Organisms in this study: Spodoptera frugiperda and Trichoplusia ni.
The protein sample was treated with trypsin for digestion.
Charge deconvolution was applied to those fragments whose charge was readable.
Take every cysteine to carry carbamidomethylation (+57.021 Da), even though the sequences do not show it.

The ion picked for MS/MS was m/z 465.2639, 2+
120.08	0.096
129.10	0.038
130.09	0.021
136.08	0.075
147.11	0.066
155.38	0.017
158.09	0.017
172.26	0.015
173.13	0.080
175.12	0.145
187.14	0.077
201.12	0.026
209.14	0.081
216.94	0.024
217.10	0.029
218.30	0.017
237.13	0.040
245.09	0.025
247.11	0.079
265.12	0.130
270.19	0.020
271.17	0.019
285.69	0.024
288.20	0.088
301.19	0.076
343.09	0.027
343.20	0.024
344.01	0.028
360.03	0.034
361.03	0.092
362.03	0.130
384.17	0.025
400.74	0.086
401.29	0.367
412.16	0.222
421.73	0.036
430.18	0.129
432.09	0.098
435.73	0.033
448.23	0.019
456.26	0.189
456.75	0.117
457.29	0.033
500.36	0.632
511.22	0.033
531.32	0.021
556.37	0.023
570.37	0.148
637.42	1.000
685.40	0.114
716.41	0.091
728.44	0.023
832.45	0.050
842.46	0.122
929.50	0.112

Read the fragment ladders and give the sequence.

From precursor m/z 465.2639 and charge 2+, the neutral mass comes to 928.513 Da.

y ions: C-terminus first, starting mass water plus a proton (19.018):
y1 175.12: +156.10 = R
y2 288.20: +113.08 = L/I
y3 401.29: +113.09 = L/I
y4 500.36: +99.07 = V
y5 637.42: +137.06 = H
Gap from the last y ion to MH+: 292.10 = perhaps E + Y (order unknown)

These singly charged ions give only part of the sequence: [292.10]HVLLR. Each L may be isoleucine.

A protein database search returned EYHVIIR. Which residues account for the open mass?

The gap of 292.10 is EY, calculated 292.106.
Total: 928.513 Da calculated, 928.513 Da from the precursor.

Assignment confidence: 99%
What each peak is:
m/z 175.12: y1
m/z 288.20: y2
m/z 401.29: y3
m/z 500.36: y4
m/z 637.42: y5
m/z 400.74: y6++
m/z 430.18: b3
m/z 158.09: y1-NH3
m/z 270.19: y2-H2O
m/z 271.17: y2-NH3
m/z 412.16: b3-H2O
m/z 265.12: a2
m/z 456.26: p-H2O++
m/z 456.75: p-NH3++
m/z 209.14: HV-CO internal
m/z 237.13: HV internal
m/z 136.08: immonium Y